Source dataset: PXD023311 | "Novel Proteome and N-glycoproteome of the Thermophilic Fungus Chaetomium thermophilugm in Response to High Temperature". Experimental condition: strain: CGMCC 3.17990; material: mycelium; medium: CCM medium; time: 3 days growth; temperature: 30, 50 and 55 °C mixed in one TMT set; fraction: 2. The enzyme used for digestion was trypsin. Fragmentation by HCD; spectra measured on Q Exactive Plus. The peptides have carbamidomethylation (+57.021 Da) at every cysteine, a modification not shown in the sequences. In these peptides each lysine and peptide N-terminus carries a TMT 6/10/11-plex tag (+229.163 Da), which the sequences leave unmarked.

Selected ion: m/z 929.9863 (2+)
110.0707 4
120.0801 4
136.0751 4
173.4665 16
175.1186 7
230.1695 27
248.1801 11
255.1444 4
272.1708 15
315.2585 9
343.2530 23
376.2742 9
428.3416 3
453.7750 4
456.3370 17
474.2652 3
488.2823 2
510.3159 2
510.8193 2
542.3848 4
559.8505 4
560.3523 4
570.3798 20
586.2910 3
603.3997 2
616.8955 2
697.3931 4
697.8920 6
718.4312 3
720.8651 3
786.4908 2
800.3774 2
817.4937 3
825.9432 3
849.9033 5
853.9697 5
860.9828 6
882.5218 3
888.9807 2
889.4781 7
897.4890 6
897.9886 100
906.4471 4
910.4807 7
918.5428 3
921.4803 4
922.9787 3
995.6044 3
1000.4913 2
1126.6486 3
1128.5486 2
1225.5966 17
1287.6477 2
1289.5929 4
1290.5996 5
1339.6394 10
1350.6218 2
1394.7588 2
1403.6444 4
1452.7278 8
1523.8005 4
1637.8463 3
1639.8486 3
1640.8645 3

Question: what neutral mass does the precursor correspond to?
(m/z − 1.00728) × 2 = 1857.958 Da.

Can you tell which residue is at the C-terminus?
That is arginine (R).

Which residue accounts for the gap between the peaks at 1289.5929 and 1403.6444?
Gap of 114.0515 observed, consistent with residue mass 114.0429 for asparagine (N).

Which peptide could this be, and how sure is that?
{"LINPQSLMM[Oxidation]GQEPR": 0.90, "LINPQSLM[Oxidation]MGQEPR": 0.05}

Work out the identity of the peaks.
175.12: y1
272.17: y2
586.29: y5
1289.59: y11
1403.64: y12
343.25: b1
456.34: b2
570.38: b3
882.52: b6
995.60: b7
1126.65: b8
255.14: y2-NH3
1000.49: y9-CH4SO
1128.55: y10-CH4SO
1225.60: y11-CH4SO
1339.64: y12-CH4SO
1452.73: y13-CH4SO
1394.76: b11-CH4SO
1523.80: b12-CH4SO
315.26: a1
428.34: a2
542.38: a3
897.99: p-CH4SO 2+
921.48: p-NH3 2+
230.17: whole tag
1290.60: y11 isotope

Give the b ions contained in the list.
b1, b2, b3, b6, b7 and b8.